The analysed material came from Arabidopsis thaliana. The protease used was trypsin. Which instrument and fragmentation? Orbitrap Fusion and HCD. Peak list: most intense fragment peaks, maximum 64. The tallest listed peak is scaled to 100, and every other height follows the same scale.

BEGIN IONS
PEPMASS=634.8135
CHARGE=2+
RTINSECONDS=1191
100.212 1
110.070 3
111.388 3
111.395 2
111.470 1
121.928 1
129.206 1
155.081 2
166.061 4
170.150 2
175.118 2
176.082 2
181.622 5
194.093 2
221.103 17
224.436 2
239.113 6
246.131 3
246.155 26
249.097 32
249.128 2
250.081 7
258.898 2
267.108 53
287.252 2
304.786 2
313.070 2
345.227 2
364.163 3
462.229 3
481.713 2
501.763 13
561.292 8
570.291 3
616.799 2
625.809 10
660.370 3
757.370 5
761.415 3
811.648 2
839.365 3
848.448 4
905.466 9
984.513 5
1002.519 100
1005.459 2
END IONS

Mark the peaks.
y1 +R at 175.118 | y2 +A at 246.155 | y4 +TD at 462.229 | y5 +V at 561.292 | y6 +V at 660.370 | y7 +T at 761.415 | y8 +S at 848.448 | y9 +G at 905.466 | y10 +P at 1002.519 | y10++ at 501.763 | y11++ +H at 570.291 | b2 +EH at 267.108 | b3 +P at 364.163 | y10-H2O at 984.513 | b2-H2O at 249.097 | b10-H2O at 1005.459 | a2 at 239.113 | prec-H2O++ at 625.809 | int. PG at 155.081 | Imm-H at 110.070

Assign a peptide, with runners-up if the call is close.
EHPGSTVVTDAR
Estimated confidence: confident, 99%

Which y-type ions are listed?
y1, y2, y4, y5, y6, y7, y8, y9, y10 and y11.

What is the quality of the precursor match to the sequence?
Expected m/z 634.8151; deviation -2.5 ppm.

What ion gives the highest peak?
m/z 1002.519 represents y10, namely the last 10 residues (PGSTVVTDAR), charge 1+.

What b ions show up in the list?
b2 and b3.